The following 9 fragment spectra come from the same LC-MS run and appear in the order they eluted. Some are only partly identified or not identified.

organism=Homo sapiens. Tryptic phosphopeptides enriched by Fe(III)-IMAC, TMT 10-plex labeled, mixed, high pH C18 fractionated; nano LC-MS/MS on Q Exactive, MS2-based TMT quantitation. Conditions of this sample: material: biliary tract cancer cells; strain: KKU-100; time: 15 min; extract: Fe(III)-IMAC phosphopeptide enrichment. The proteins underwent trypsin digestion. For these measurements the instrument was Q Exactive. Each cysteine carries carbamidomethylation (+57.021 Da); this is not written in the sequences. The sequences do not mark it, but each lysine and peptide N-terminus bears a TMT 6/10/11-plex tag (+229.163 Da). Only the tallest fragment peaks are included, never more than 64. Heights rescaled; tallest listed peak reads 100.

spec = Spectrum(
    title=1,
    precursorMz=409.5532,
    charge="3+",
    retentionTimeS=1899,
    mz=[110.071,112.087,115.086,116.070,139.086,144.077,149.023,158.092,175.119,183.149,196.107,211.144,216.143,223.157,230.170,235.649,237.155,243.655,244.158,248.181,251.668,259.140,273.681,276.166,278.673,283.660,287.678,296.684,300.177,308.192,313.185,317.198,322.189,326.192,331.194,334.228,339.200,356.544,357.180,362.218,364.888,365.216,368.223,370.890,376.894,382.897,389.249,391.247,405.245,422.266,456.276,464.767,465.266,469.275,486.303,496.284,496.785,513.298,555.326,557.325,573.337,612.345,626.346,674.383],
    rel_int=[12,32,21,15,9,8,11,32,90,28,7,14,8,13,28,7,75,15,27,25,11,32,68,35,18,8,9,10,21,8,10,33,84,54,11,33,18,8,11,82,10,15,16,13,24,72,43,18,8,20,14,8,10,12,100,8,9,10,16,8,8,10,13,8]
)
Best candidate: SRTS(+79.97)PITR - 85%; or SRT(+79.97)SPITR - 15%
Too few site-determining ions to place the modification firmly.
Modifications: phosphorylation on S4 | Intensity explained: 49% | Observed mass: 1225.638 Da | Residues the ladder does not order: none
Peak annotations, assuming the first: 112.09 imm R-17 | 158.09 y1-17 | 175.12 y1 | 183.15 internal PI-28 | 211.14 internal PI | 230.17 intact tag | 237.16 b2(2+) | 243.66 y4(2+) | 259.14 y2-17 | 276.17 y2 | 278.67 b3-18(2+) | 287.68 b3(2+) | 317.20 b1 | 322.19 b4-98(2+) | 376.89 prec-98(3+) | 389.25 y3 | 456.28 b2-17 | 469.28 y4-17 | 486.30 y4 | 555.33 y5-98 | 557.33 b3-17

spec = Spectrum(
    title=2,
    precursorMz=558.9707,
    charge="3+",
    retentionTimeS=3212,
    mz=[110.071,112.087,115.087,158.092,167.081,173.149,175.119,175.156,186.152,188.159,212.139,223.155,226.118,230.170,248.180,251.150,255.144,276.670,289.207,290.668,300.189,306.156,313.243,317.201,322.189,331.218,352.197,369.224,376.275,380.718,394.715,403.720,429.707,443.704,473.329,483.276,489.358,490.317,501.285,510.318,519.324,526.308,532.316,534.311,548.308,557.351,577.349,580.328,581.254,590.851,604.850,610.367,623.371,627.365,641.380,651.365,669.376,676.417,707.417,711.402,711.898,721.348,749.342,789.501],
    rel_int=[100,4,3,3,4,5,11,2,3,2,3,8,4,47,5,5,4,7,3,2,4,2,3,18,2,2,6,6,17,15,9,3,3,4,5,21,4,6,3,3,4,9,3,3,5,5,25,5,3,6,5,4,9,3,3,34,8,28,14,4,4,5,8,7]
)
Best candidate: SPS(+79.97)PAHIVSNK - 98%
Modifications: phosphorylation on S3 | Intensity explained: 65% | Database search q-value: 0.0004 | Observed mass: 1673.890 Da | Residues the ladder does not order: P2-S3, P4-A5
Peak annotations: 110.07 imm H | 223.16 internal HI-28 | 230.17 intact tag | 251.15 internal HI | 289.21 a1 | 300.19 internal IVS | 306.16 internal PAH | 317.20 b1 | 322.19 internal AHI | 376.28 y1 | 394.72 b6-98(2+) | 443.70 b6(2+) | 483.28 b3-98 | 490.32 y2 | 526.31 prec-98(3+) | 577.35 y3 | 580.33 b4-98 | 581.25 b3 | 651.37 b5-98 | 676.42 y4 | 721.35 a5 | 749.34 b5 | 789.50 y5

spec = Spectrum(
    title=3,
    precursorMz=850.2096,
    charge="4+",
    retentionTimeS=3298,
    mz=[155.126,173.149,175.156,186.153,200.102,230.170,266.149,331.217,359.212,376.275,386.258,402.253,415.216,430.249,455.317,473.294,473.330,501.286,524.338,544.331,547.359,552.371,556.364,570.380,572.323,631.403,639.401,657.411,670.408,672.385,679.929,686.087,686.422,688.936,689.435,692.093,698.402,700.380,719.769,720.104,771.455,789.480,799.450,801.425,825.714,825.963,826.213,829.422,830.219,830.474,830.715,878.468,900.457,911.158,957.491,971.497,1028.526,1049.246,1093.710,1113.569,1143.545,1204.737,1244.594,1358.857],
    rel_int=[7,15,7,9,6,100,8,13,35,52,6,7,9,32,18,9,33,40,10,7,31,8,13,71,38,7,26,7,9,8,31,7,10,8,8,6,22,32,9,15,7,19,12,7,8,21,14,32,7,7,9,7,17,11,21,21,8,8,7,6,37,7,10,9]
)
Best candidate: EAAAQEAGADTPGKGEPPAPKS(+79.97)PPK - 99%
Modifications: phosphorylation on S22 | Intensity explained: 75% | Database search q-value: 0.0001 | Observed mass: 3396.809 Da | Residues the ladder does not order: G8-A9, P12-K14, G15-E16, P17-S22
Peak annotations: 200.10 internal AQ | 230.17 intact tag | 266.15 internal PPA | 331.22 a1 | 359.21 b1 | 376.28 y1 | 402.25 a2 | 430.25 b2 | 455.32 y2-18 | 473.29 a3 | 473.33 y2 | 501.29 b3 | 544.33 a4 | 547.36 y6-98(2+) | 552.37 y3-18 | 570.38 y3 | 572.32 b4 | 631.40 y8-98(2+) | 639.40 y4-98 | 672.39 a5 | 679.93 y9-98(2+) | 698.40 internal PGKGE | 700.38 b5 | 801.43 a6 | 825.71 prec-98(4+) | 825.96 prec-98(4+) M+1 | 826.21 prec-98(4+) M+2 | 829.42 b6 | 878.47 b14(2+) | 900.46 b7 | 971.50 b16(2+) | 1028.53 b9 | 1093.71 y6-98 | 1143.55 b10 | 1244.59 b11 | 1358.86 y9-98

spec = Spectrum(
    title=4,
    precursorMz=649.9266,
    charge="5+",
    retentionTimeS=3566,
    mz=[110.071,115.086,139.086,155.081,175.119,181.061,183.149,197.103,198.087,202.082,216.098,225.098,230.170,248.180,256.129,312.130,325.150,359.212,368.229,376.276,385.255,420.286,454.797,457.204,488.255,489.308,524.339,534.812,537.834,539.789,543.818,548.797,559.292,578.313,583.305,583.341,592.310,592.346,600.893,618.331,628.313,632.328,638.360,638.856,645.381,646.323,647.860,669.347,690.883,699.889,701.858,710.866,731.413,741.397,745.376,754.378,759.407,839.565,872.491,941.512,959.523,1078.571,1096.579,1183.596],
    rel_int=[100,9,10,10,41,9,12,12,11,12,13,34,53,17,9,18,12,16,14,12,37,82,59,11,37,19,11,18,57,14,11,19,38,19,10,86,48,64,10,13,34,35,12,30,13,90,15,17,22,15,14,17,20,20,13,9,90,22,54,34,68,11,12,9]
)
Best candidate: EEASLLSHSPGTSNQSQPCS(+79.97)PKPIR - 98%
Modifications: phosphorylation on S20 | Intensity explained: 78% | Observed mass: 3244.597 Da | Residues the ladder does not order: P10-G11, T12-Q17, P18-S20, P21-K22, P23-I24
Peak annotations: 110.07 imm H | 155.08 internal PG | 175.12 y1 | 197.10 internal SH-28 | 198.09 internal QS-18 | 202.08 internal SN | 216.10 internal QS | 225.10 internal SH | 230.17 intact tag | 256.13 internal PGT | 312.13 internal SHS | 359.21 b1 | 368.23 y3-17 | 385.26 y3 | 420.29 y5(2+) | 454.80 y6-98(2+) | 457.20 internal PGTSN | 488.26 b2 | 534.81 y7-98(2+) | 539.79 b8-18(2+) | 548.80 b8(2+) | 559.29 b3 | 583.31 b9-18(2+) | 583.34 y8-98(2+) | 592.31 b9(2+) | 618.33 a4 | 628.31 b4-18 | 632.33 y8(2+) | 646.32 b4 | 669.35 b11(2+) | 690.88 y10-98(2+) | 710.87 b12-18(2+) | 731.41 a5 | 741.40 b5-18 | 754.38 b13-18(2+) | 759.41 b5 | 839.57 y5 | 872.49 b6 | 941.51 b7-18 | 959.52 b7 | 1078.57 b8-18 | 1096.58 b8

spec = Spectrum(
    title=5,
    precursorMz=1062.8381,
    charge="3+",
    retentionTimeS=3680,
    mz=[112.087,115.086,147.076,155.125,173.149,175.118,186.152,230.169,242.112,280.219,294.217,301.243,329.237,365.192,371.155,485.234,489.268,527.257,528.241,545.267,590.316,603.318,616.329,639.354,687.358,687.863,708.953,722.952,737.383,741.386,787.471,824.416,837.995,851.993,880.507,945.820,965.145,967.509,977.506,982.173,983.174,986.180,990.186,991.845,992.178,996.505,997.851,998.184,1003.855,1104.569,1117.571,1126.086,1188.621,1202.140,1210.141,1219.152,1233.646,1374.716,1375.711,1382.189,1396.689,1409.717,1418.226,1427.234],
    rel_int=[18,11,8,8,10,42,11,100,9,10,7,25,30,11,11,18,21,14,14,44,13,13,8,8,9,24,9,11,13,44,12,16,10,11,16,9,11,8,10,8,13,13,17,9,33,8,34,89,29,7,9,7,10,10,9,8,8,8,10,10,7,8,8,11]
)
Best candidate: VCTFSPQRVS(+79.97)PTTS(+79.97)PRPASPVPGSER - 30%; or VCTFSPQRVS(+79.97)PTTSPRPAS(+79.97)PVPGSER - 30%; or VCTFSPQRVSPTTS(+79.97)PRPAS(+79.97)PVPGSER - 10%; or VCTFSPQRVS(+79.97)PTT(+79.97)SPRPASPVPGSER - 5%; or something unlisted - 25%
Too few site-determining ions to place the modification firmly.
Observed mass: 3185.492 Da
Peak annotations, assuming the first: 112.09 imm R-17 | 175.12 y1 | 230.17 intact tag | 242.11 internal PGS | 301.24 a1 | 329.24 b1 | 371.16 internal PGSE | 489.27 b2 | 527.26 y5-18 | 528.24 y5-17 | 545.27 y5 | 590.32 b3 | 603.32 b8(2+) | 616.33 y12-18(2+) | 687.36 b10-98(2+) | 737.38 b4 | 741.39 y7 | 824.42 b5 | 996.51 y10

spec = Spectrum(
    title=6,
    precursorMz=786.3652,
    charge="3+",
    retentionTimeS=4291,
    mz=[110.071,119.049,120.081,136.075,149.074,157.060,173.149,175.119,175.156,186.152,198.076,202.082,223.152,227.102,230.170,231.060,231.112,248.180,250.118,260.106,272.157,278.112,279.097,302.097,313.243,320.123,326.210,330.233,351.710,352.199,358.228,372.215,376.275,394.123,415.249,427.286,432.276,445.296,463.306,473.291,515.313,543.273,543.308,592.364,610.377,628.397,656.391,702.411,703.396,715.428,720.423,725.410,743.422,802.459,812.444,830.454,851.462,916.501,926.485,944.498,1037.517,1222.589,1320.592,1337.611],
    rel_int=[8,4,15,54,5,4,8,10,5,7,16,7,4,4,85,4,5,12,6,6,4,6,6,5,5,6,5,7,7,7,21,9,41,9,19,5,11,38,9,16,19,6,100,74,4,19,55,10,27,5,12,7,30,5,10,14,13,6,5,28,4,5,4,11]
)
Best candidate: QGQISSNYDDAMQFS(+79.97)K - 99%
Modifications: phosphorylation on S15 | Intensity explained: 78% | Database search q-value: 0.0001 | Observed mass: 2356.074 Da | Residues the ladder does not order: Y8-D9, A11-F14
Peak annotations: 120.08 imm F | 136.08 imm Y | 202.08 internal SN | 223.15 y2-98(2+) | 230.17 intact tag | 231.06 internal DD | 250.12 internal NY-28 | 260.11 internal MQ | 278.11 internal NY | 279.10 internal YD | 302.10 internal DDA | 330.23 a1 | 358.23 b1 | 376.28 y1 | 394.12 internal YDD | 415.25 b2 | 445.30 y2-98 | 515.31 a3 | 543.27 y2 | 543.31 b3 | 592.36 y3-98 | 628.40 a4 | 656.39 b4 | 715.43 a5 | 720.42 y4-98 | 725.41 b5-18 | 743.42 b5 | 802.46 a6 | 812.44 b6-18 | 830.45 b6 | 851.46 y5-98 | 916.50 a7 | 926.49 b7-18 | 944.50 b7 | 1037.52 y7-98 | 1222.59 b9 | 1320.59 b10-17 | 1337.61 b10

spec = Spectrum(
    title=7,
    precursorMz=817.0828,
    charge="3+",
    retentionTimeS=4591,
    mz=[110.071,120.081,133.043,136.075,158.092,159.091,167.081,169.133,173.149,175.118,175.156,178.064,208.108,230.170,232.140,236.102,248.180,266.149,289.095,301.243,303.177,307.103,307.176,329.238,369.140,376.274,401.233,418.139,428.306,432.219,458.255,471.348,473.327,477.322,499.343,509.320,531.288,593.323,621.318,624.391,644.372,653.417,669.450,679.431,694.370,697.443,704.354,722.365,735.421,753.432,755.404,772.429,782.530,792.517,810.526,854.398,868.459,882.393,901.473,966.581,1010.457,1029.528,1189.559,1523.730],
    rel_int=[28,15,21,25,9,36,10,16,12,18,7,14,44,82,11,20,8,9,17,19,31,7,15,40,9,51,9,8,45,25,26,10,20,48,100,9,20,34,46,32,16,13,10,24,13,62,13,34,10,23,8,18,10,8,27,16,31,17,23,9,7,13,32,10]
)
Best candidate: VVAPTISS(+79.97)PVCQEQLVEAGR - 75%; or VVAPTIS(+79.97)SPVCQEQLVEAGR - 25%
Too few site-determining ions to place the modification firmly.
Observed mass: 2448.227 Da
Peak annotations, assuming the first: 133.04 imm C(cam) | 158.09 y1-17 | 175.12 y1 | 230.17 intact tag | 232.14 y2 | 266.15 y5(2+) | 301.24 a1 | 303.18 y3 | 329.24 b1 | 418.14 internal CQE | 428.31 b2 | 432.22 y4 | 471.35 a3 | 499.34 b3 | 531.29 y5 | 644.37 y6 | 669.45 a5 | 679.43 b5-18 | 697.44 b5 | 755.40 y7-17 | 772.43 y7 | 782.53 a6 | 792.52 b6-18 | 810.53 b6 | 901.47 y8 | 966.58 b8-98 | 1029.53 y9 | 1189.56 y10

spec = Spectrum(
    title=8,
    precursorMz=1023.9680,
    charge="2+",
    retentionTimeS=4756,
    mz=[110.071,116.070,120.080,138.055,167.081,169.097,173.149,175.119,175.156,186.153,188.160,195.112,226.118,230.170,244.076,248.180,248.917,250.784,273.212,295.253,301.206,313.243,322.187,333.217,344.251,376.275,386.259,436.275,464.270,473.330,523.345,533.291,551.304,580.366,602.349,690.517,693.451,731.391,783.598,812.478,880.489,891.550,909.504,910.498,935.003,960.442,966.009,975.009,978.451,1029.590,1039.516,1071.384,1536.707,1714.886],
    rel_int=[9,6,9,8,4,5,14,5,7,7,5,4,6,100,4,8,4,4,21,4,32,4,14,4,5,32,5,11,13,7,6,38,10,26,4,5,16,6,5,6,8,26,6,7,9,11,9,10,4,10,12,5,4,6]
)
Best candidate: AYS(+79.97)PTCS(+79.97)PTLGFK - 50%; or AYSPT(+79.97)CS(+79.97)PTLGFK - 35%; or something unlisted - 15%
Too few site-determining ions to place the modification firmly.
Observed mass: 2045.921 Da
Peak annotations, assuming the first: 120.08 imm F | 230.17 intact tag | 273.21 a1 | 301.21 b1 | 376.28 y1 | 436.28 a2 | 464.27 b2 | 523.35 y2 | 533.29 b3-98 | 580.37 y3 | 693.45 y4 | 731.39 b5-98 | 891.55 y6

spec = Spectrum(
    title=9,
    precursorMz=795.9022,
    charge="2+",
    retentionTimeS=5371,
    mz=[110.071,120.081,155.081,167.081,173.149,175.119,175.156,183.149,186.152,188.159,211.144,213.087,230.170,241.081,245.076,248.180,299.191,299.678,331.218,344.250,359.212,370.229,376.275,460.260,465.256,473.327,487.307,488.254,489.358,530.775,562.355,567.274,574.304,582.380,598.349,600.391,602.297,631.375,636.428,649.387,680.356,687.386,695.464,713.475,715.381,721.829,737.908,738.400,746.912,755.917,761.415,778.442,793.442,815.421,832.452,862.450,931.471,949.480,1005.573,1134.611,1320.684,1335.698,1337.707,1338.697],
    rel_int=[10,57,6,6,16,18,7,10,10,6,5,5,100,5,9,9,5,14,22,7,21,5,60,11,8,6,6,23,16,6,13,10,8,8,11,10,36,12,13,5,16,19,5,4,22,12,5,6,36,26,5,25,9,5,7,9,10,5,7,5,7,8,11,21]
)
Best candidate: EENLFS(+79.97)WK - 99%
Modifications: phosphorylation on S6 | Intensity explained: 55% | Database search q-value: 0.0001 | Observed mass: 1589.790 Da | Residues the ladder does not order: none
Peak annotations: 120.08 imm F | 230.17 intact tag | 331.22 a1 | 359.21 b1 | 376.28 y1 | 460.26 a2 | 488.25 b2 | 562.36 y2 | 574.30 a3 | 602.30 b3 | 631.38 y3-98 | 687.39 a4 | 715.38 b4 | 746.91 prec-98(2+) | 778.44 y4-98 | 862.45 b5 | 931.47 b6-98 | 1005.57 y6-98 | 1134.61 y7-98